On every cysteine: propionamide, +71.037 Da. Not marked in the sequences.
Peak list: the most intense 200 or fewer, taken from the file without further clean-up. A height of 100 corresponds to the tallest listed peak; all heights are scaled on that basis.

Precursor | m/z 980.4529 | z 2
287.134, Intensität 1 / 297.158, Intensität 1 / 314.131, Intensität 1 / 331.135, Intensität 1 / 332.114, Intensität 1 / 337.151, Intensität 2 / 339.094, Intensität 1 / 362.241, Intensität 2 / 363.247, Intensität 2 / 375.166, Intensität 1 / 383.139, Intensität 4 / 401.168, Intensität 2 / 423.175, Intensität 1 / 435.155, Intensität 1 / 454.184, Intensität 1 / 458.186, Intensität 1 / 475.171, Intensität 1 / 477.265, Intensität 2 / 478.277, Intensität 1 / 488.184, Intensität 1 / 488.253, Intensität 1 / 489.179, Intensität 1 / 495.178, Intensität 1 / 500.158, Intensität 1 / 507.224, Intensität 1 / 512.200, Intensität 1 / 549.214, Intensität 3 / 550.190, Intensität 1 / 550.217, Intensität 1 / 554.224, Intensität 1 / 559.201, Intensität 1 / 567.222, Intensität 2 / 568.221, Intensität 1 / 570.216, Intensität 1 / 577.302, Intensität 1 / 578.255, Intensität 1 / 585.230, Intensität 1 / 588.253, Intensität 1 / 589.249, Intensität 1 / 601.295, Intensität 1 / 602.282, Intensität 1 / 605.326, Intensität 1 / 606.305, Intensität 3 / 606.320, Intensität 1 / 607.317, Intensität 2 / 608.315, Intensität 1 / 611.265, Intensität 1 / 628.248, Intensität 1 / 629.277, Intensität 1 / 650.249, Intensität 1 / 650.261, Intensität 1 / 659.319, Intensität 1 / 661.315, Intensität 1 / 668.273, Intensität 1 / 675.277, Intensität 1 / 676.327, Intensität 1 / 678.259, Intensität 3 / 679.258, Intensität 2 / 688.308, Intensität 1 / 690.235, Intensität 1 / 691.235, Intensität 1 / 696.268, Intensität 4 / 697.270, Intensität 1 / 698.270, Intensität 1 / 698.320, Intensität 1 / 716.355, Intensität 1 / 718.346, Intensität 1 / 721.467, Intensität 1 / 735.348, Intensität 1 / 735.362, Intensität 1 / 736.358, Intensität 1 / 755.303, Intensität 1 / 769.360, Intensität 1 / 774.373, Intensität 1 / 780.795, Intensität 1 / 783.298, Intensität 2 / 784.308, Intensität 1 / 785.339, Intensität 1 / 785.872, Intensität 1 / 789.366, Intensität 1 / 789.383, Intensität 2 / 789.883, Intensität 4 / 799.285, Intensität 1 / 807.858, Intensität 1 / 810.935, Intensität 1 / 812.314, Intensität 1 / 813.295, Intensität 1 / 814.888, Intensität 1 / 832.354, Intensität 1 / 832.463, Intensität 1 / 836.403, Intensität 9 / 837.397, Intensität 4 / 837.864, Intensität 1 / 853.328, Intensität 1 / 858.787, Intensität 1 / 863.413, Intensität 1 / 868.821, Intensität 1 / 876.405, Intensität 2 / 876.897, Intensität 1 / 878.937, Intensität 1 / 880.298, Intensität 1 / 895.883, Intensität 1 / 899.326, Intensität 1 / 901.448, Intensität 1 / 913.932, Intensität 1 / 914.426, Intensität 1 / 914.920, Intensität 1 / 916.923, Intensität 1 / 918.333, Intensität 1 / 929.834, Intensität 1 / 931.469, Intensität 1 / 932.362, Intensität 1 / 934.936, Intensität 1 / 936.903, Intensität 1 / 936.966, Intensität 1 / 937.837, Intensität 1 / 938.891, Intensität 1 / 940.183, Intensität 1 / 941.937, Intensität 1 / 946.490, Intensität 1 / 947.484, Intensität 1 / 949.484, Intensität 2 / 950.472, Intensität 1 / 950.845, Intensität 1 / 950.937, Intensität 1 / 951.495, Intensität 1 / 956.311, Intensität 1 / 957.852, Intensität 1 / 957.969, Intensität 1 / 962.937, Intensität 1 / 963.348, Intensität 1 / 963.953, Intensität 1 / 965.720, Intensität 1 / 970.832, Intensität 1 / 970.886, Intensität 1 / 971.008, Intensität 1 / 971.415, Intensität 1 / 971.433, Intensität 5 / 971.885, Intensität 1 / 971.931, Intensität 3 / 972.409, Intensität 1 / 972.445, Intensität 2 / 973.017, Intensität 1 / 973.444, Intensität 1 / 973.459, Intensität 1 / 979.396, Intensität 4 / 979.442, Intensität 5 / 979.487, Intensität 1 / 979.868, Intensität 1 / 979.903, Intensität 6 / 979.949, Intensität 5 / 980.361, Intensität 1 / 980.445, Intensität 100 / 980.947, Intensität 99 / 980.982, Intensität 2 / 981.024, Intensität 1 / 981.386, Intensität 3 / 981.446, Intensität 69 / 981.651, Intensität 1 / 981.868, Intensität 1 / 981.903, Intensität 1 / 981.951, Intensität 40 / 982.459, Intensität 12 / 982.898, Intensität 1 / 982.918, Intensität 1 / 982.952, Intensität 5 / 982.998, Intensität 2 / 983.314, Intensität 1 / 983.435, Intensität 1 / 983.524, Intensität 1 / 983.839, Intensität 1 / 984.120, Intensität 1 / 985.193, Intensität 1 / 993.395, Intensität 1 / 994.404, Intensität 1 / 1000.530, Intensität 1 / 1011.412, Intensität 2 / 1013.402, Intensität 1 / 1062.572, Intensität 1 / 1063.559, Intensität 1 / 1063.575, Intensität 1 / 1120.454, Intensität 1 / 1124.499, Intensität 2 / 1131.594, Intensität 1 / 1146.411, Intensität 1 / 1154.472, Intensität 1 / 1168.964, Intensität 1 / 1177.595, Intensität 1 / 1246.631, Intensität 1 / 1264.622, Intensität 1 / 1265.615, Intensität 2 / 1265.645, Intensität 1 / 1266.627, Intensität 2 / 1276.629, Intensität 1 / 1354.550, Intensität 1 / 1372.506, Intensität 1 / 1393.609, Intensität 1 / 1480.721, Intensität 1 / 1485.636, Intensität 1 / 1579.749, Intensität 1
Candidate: [-17.0265]-QPCPSESDIITEEDKSK
Match probability: 99%
Mods: cyclisation to pyroglutamate on the N-terminus
Error: +6.8 ppm
Bond coverage: 13 of 16
Source protein: PC4 and SFRS1-interacting protein (PSIP1, O75475)
Species: Homo sapiens
Assigned peaks: 362.241 [y3], 477.265 [y4], 606.305 [y5], 735.348 [y6], 836.403 [y7], 949.484 [y8], 1062.572 [y9], 1177.595 [y10], 1264.622 [y11], 1480.721 [y13], 789.383 [y14²⁺], 876.405 [y15²⁺], 383.139 [b3], 567.222 [b5], 696.268 [b6], 783.298 [b7], 1011.412 [b9], 1124.499 [b10], 931.469 [y8-H2O], 1246.631 [y11-H2O], 549.214 [b5-H2O], 550.190 [b5-NH3], 678.259 [b6-H2O], 880.298 [b8-H2O], 993.395 [b9-H2O], 668.273 [a6], 755.303 [a7], 971.433 [precursor-H2O²⁺], 980.445 [precursor²⁺], 401.168 [int. PSES], 475.171 [int. TEED], 488.184 [int. CPSE], 585.230 [int. PCPSE], 629.277 [int. PSESDI], 550.217 [b5-H2O iso1], 568.221 [b5 iso1], 679.258 [b6-H2O iso1], 697.270 [b6 iso1], 784.308 [b7 iso1], 971.931 [precursor-H2O²⁺ iso1], 980.947 [precursor²⁺ iso1], 994.404 [b9-H2O iso1], 1063.575 [y9 iso1]

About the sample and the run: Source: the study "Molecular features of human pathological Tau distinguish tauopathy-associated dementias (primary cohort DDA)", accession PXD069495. Sample origin: Homo sapiens. Sample conditions: material: cerebral cortex; clinical group: Alzheimer disease; extract: sarkosyl-insoluble fraction. The protein sample was treated with trypsin for digestion. The experiment used timsTOF Pro as its mass spectrometer.